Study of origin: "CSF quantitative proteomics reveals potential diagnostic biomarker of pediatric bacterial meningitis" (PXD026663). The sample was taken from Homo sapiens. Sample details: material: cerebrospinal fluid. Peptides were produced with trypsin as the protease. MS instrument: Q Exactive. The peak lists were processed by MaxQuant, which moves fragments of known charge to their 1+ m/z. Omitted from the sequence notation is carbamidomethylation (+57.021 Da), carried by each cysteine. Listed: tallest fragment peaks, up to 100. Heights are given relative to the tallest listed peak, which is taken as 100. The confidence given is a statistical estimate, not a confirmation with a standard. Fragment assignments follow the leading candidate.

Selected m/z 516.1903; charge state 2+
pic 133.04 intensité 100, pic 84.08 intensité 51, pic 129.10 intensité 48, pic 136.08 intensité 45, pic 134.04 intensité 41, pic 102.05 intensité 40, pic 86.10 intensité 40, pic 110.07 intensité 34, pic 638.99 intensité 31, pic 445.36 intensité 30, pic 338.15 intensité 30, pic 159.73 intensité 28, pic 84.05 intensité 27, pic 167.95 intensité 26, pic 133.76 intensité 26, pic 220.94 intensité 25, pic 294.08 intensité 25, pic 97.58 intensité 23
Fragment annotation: {"134.04": "y1", "294.08": "y2", "338.15": "b3", "102.05": "a1", "84.05": "imm(E-18)", "110.07": "imm(H)", "133.04": "imm(C(cam))"}
Matches:
* EHAVEGDCD, probability 40%
Observed mass: 1030.366 Da